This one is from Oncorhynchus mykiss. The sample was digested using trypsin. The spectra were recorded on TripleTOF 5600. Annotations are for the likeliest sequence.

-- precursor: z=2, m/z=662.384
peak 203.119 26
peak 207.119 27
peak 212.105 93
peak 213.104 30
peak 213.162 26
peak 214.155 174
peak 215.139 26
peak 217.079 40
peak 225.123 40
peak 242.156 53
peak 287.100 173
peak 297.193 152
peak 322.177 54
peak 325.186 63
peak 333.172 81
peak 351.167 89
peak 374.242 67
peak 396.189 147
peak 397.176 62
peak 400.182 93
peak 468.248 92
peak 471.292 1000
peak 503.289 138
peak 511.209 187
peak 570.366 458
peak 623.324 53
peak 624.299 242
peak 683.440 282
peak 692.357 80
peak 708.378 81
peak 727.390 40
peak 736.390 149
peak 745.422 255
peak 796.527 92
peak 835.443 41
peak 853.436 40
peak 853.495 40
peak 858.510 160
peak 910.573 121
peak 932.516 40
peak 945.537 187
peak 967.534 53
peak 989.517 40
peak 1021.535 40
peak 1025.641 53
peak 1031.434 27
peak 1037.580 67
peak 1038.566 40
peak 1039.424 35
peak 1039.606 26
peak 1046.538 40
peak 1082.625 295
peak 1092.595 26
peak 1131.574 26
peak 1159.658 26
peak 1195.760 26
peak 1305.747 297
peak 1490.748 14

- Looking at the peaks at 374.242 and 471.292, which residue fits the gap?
  A gap of 97.050 fits proline (P), residue mass 97.053.

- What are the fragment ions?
  y4 at 374.242, y5 +P at 471.292, y6 +V at 570.366, y7 +I at 683.440, y8 +L at 796.527, y9 +N at 910.573, y11 +GD at 1082.625, b2-NH3 at 225.123, b4-H2O at 396.189, b4-NH3 at 397.176, b5-NH3 at 511.209, b6-H2O at 623.324, b6-NH3 at 624.299, b7-H2O at 736.390, b9-H2O at 932.516, b12-H2O at 1159.658, a2 at 214.155, int(PGG) at 212.105, int(IV) at 213.162, int(GDN) at 287.100, int(PGGI) at 325.186, int(IGDN) at 400.182

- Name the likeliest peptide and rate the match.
  QIGDNLIVPGGIK
Confidence in the match: near certain, 99%

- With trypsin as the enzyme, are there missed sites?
  Zero missed sites.

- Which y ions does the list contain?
  y4, y5, y6, y7, y8, y9 and y11.

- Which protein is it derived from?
  Dihydropyrimidinase like 3 (LOC110537744, A0A8K9V4P7), residues 195 to 207 (not unique: other genes encoding it, 12).

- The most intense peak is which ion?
  Ion: y5. m/z: 471.292. Corresponds to the last 5 residues (PGGIK), charge 1+.